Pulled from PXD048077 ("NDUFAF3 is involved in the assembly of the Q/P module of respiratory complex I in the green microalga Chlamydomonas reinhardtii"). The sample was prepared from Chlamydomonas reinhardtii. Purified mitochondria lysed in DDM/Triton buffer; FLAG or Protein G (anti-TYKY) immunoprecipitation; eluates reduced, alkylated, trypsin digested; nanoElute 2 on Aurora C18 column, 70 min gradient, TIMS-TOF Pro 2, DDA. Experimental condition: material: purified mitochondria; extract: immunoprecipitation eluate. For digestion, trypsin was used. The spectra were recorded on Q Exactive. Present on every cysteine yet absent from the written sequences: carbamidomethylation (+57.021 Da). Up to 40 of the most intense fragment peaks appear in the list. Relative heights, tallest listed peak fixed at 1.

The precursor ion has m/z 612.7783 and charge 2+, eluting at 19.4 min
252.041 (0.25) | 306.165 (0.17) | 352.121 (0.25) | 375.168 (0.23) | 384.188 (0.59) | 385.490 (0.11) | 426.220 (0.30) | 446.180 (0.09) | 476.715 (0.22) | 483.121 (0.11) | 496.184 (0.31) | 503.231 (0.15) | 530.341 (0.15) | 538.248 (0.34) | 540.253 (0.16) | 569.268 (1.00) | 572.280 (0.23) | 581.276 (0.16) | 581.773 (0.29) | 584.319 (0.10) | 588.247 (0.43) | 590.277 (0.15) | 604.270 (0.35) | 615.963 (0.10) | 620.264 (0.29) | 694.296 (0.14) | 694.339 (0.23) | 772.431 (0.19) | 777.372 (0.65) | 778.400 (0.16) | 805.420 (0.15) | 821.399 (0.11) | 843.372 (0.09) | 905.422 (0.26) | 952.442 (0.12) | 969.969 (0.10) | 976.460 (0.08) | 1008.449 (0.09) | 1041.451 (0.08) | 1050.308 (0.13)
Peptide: SPAQM[+15.9949]GVTMMR
Est. probability: 95%
Other candidates: none
Modified residues: oxidation on M5 | Elemental formula: C48H85N15O16S3 | Calculated monoisotopic mass: 1223.5461 Da | Precursor mass error: -3.3 ppm | Intensity explained: 44% | Bond coverage: 6 of 10 | From protein: Succinate--CoA ligase [ADP-forming] subunit alpha, mitochondrial (CHLRE_03g193850v5, A8IWJ8) | Precursor neutral mass: 1223.542 Da | Stretches of unproven order: P2-Q4, T8-M9, M10-R11
Fragment assignments: 306.165: y2, 384.188: b4, 476.715: y8-NH3++, 538.248: y4, 569.268: y10++, 588.247: b6, 604.270: parent-NH3++, 694.339: y6, 777.372: y7-CH4SO